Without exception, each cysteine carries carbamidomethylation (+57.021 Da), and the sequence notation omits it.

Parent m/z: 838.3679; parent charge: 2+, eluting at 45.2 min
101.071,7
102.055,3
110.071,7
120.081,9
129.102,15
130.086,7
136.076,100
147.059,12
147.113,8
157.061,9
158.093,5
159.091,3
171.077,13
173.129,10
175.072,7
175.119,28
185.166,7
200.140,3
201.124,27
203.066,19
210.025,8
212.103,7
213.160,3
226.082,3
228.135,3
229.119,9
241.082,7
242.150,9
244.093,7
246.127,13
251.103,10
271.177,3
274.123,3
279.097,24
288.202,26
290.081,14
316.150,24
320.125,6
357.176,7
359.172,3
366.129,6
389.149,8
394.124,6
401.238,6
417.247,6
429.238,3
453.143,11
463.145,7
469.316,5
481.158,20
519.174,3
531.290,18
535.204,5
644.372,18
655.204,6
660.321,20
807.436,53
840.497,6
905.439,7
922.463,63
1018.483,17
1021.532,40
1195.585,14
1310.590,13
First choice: (carb)-SDYDMVDYLNELR (0.99)
Mods: carbamylation on the N-terminus
Formula: C71H106N18O27S
Theoretical neutral mass: 1674.7196 Da
Precursor mass error: +1.0 ppm
Bonds covered: 8 of 12
Protein: Importin subunit beta-1 (KPNB1, Q14974)
Protein's organism: Homo sapiens
Precursor neutral mass: 1674.721 Da
Order taken from the database: S1-M5
Fragment ions: 102.055 is imm. E, 136.076 is imm. Y, 158.093 is y_1-NH3, 175.119 is y_1, 200.140 is int LN-CO, 226.082 is int NE-H2O, 228.135 is int LN, 244.093 is int NE, 251.103 is int DY-CO, 271.177 is y_2-NH3, 279.097 is int DY, 288.202 is y_2, 357.176 is int LNE, 394.124 is int DYD, 417.247 is y_3, 531.290 is y_4, 644.372 is y_5, 655.204 is b_5, 807.436 is y_6, 905.439 is y_7-NH3, 922.463 is y_7, 1021.532 is y_8

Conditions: The biological material was derived from Homo sapiens. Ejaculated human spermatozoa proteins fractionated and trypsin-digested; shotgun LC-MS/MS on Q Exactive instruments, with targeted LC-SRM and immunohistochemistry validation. Sample conditions: material: ejaculated spermatozoa. The proteins had been digested by trypsin. Fragmentation technique: HCD.